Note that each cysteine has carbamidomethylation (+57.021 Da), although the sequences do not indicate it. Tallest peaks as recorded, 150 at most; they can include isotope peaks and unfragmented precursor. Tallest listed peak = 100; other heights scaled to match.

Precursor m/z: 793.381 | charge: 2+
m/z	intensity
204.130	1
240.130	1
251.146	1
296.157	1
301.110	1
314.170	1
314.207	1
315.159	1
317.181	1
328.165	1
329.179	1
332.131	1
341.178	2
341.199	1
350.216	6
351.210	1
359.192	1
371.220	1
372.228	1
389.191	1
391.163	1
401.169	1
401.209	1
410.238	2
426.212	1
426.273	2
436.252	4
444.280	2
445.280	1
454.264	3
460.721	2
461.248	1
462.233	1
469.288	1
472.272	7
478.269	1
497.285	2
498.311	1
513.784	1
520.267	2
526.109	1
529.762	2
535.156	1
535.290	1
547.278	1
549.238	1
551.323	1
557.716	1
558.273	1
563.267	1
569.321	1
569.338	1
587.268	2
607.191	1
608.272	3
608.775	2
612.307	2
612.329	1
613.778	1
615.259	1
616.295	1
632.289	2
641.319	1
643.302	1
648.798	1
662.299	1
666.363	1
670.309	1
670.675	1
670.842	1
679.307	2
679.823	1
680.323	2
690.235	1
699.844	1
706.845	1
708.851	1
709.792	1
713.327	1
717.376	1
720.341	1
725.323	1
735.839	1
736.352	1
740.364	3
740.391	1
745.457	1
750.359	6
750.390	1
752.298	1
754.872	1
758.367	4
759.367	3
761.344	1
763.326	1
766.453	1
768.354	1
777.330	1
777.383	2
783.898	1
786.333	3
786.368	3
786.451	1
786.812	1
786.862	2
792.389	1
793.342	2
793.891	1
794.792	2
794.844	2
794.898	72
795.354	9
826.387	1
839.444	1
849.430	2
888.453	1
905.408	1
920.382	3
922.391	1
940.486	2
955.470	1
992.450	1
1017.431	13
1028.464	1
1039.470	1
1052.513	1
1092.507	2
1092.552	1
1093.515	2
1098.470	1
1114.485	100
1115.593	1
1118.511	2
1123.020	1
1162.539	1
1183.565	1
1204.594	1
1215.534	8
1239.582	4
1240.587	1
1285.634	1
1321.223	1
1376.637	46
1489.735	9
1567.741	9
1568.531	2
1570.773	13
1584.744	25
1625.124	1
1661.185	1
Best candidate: GSILTPPPAENCSSR, 0.90
Modifications: only the fixed ones
Calculated mass: 1584.7566 Da
Matched intensity: 30%
Neutral mass: 1584.747 Da
Fragment annotation:
b3-H2O 240.130
TPP internal 296.157
SIL internal 314.207
b4 371.220
a5 444.280
a5 isotope 445.280
b5-H2O 454.264
b5 472.272
y10-NH3 2+ 549.238
b6 569.321
y11 2+ 608.272
y11 2+ isotope 608.775
y6 752.298
y8 920.382
y9 1017.431
y10 1114.485
y11 1215.534

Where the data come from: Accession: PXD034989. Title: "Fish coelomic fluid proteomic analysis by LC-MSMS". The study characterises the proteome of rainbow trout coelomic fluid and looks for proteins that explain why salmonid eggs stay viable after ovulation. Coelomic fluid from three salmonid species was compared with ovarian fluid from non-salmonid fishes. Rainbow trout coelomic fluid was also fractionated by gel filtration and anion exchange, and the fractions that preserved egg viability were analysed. Protease: trypsin. Analysis was carried out on timsTOF Pro.